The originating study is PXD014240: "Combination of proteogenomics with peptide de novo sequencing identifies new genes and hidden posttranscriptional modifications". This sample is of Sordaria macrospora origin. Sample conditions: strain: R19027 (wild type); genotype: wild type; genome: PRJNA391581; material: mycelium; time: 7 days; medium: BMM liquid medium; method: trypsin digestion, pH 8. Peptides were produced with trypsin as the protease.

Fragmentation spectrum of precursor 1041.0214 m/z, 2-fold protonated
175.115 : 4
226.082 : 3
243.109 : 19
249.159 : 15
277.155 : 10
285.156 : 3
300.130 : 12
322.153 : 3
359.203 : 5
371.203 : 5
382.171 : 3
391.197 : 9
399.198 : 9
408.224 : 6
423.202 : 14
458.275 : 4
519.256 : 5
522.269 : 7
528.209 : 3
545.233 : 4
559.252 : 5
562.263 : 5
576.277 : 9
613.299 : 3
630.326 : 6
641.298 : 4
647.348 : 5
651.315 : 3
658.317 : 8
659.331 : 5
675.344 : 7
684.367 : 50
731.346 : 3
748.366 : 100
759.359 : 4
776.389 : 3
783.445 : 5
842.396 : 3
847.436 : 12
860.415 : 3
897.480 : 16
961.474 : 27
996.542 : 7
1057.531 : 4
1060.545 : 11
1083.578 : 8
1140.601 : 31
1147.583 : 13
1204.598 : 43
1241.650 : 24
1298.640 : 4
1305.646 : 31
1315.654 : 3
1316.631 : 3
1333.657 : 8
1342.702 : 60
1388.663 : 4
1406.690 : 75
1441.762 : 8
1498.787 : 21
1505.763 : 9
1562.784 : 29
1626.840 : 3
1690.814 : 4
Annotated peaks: y2 322.153, y3 423.202, y4 522.269, y5 651.315, y6 748.366, y7 847.436, y8 961.474, y9 1060.545, y10 1147.583, y11 1204.598, y12 1305.646, y13 1406.690, y14 1505.763, y15 1562.784, b2 277.155, b3 391.197, b4 519.256, b5 576.277, b6 675.344, b7 776.389, y3-CH4SO 359.203, y4-CH4SO 458.275, y6-CH4SO 684.367, y8-CH4SO 897.480, y9-CH4SO 996.542, y10-CH4SO 1083.578, y11-CH4SO 1140.601, y12-CH4SO 1241.650, y13-CH4SO 1342.702, y14-CH4SO 1441.762, y15-CH4SO 1498.787, y16-CH4SO 1626.840, b5-NH3 559.252, b6-NH3 658.317, b7-NH3 759.359, b8-NH3 860.415, b13-H2O 1315.654, a2 249.159, a6 647.348, int. NQ 243.109, int. QGV 285.156, int. NQG 300.130, int. NQGV 399.198
Call: YINQGVTTGSVNVPEVTM[Oxidation]R
Chance of being right: 0.99
Elemental formula: C88H145N25O31S
Theoretical neutral mass: 2080.0259 Da
Explained intensity: 89%
Backbone bonds with an ion: 16 of 18
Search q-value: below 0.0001
Observed mass: 2080.028 Da
Order not fixed by the main ion series: Y1-I2, M18-R19